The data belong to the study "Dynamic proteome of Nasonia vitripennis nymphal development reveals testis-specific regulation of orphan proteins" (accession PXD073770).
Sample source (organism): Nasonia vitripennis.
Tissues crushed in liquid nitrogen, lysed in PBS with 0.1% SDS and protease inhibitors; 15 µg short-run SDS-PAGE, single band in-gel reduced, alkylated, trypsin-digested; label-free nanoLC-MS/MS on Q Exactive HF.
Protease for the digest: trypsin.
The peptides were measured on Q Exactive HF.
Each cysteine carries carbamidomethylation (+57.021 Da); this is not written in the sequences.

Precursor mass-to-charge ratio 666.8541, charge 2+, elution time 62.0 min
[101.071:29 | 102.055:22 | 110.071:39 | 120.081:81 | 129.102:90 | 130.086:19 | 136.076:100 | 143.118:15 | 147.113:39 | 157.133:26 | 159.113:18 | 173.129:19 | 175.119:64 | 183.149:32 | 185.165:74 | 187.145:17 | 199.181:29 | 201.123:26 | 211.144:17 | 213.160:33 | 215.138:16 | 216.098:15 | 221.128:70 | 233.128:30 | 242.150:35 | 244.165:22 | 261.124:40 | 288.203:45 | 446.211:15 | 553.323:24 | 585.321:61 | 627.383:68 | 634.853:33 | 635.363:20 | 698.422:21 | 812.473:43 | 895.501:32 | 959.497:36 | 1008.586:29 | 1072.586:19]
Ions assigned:
mz,ion
102.055,imm. E
136.076,imm. Y
175.119,y1
233.128,a2
261.124,b2
288.203,y2
446.211,int LM(+15.99)NA
553.323,y10-CH4SO²⁺
585.321,y10²⁺
627.383,y5
634.853,precursor-CH4SO²⁺
698.422,y6
812.473,y7
895.501,y8-CH4SO
959.497,y8
1008.586,y9-CH4SO
1072.586,y9
Best match: YPLM(+15.99)NAPIELR
Confidence in the match: 0.99
Alternative assignments: none in contention
Modifications: oxidation on M4; Matched intensity: 47%; Backbone bonds with an ion: 8 of 10; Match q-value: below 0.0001; Observed mass: 1331.694 Da